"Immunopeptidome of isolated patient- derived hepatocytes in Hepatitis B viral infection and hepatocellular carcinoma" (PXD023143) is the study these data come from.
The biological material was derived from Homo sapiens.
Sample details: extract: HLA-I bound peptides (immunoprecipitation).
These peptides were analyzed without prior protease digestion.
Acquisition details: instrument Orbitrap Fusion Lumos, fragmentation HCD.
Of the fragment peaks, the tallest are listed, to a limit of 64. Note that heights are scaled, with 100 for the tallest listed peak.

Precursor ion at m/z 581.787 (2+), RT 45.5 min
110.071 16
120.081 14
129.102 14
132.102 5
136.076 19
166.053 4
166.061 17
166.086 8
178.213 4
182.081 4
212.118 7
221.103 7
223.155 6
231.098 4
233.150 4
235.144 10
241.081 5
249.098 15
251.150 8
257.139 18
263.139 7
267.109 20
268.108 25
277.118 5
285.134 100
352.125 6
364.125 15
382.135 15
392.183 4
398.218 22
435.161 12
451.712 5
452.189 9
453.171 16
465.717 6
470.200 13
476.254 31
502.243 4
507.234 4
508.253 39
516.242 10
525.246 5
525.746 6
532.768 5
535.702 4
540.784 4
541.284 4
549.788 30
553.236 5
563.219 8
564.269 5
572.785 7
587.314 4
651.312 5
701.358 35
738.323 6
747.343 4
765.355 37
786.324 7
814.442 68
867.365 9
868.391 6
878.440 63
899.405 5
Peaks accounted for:
* 132.102 = y1
* 233.150 = y2
* 651.312 = y5
* 765.355 = y6
* 878.440 = y7
* 508.253 = y8²⁺
* 285.134 = b2
* 398.218 = b3
* 465.717 = b7²⁺
* 516.242 = b8²⁺
* 587.314 = y5-CH4SO
* 701.358 = y6-CH4SO
* 747.343 = y6-H2O
* 814.442 = y7-CH4SO
* 476.254 = y8-CH4SO²⁺
* 507.234 = b8-H2O²⁺
* 257.139 = a2
* 549.788 = p-CH4SO²⁺
* 572.785 = p-H2O²⁺
* 110.071 = immonium H
* 120.081 = immonium F
Shortlist:
#1 FHINM(+15.99)RDTL [0.99]
Modified residues: oxidation on M5; Molecular formula: C50H79N15O15S; Calculated mass: 1161.5601 Da; Backbone bonds with an ion: 6 of 8; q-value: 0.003; Species: Homo sapiens